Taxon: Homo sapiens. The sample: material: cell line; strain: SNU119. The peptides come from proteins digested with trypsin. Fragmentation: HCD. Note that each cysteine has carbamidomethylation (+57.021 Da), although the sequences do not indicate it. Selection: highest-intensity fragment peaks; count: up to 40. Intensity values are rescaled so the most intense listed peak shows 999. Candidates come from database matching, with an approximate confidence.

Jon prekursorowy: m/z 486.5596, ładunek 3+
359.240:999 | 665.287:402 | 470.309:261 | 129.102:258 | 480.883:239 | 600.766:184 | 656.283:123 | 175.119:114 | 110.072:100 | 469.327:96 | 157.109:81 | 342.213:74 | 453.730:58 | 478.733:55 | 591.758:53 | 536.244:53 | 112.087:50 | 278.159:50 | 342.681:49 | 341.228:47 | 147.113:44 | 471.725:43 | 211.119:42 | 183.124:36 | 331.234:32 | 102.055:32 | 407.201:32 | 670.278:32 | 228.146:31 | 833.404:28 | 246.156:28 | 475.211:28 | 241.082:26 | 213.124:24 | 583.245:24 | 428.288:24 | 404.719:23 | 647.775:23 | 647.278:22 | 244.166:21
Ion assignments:
* 175.119 = y1
* 278.159 = y4^2+
* 342.681 = y5^2+
* 407.201 = y6^2+
* 471.725 = y7^2+
* 536.244 = y8^2+
* 600.766 = y9^2+
* 665.287 = y10^2+
* 157.109 = y1-H2O
* 591.758 = y9-H2O^2+
* 656.283 = y10-H2O^2+
* 480.883 = parent-NH3^3+
* 102.055 = E immonium
* 110.072 = H immonium
* 112.087 = R-NH3 immonium
Proposed peptide: KEEEEEESHRR [very high]
Mods: none
Chemical formula: C57H92N20O25
Explained intensity: 41%
Cleavages seen: 8 of 10
Taxon: Homo sapiens
Observed mass: 1456.657 Da
Residues whose order the peaks leave open: S8-R10